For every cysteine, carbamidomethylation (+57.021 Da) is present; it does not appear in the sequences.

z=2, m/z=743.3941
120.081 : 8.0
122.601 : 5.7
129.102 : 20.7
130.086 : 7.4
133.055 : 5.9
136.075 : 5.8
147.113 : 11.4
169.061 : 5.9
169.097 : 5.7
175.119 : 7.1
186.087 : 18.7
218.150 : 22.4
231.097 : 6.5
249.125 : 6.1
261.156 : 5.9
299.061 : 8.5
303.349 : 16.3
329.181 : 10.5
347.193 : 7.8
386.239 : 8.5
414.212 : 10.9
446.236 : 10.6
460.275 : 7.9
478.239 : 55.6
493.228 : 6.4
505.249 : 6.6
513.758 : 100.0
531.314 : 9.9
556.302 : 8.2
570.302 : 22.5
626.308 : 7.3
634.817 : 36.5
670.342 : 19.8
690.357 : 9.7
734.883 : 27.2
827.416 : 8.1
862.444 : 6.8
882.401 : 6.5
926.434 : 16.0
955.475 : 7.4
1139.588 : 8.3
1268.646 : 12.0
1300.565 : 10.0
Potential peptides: {"RFSEGLHQAIEAK": 0.55, "RFSEGLHQALEAK": 0.45}
Ion assignments for the first candidate: 120.081 is immonium F, 129.102 is y1-18, 130.086 is y1-17, 147.113 is y1, 218.150 is y2, 329.181 is y3-18, 347.193 is y3, 414.212 is b7^2+, 460.275 is y4, 478.239 is b8^2+, 505.249 is b9-17^2+, 513.758 is b9^2+, 531.314 is y5, 570.302 is b10^2+, 626.308 is b11-17^2+, 634.817 is b11^2+, 670.342 is b12^2+, 690.357 is b6, 734.883 is p-17^2+, 827.416 is b7, 955.475 is b8, 1139.588 is b10, 1268.646 is b11

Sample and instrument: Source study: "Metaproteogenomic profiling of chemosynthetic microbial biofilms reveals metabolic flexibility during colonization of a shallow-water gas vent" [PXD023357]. Sample details: organism: microbial mat metagenome (Epsilon- and Gammaproteobacteria); material: filamentous microbial biofilm; setting: shallow-water marine gas vent, about 3 m depth; extract: total protein, Laemmli buffer and urea, in-gel trypsin digest; method: label-free nanoLC-MS/MS, C18, Q Exactive HF, data-dependent acquisition. Proteolysis: trypsin.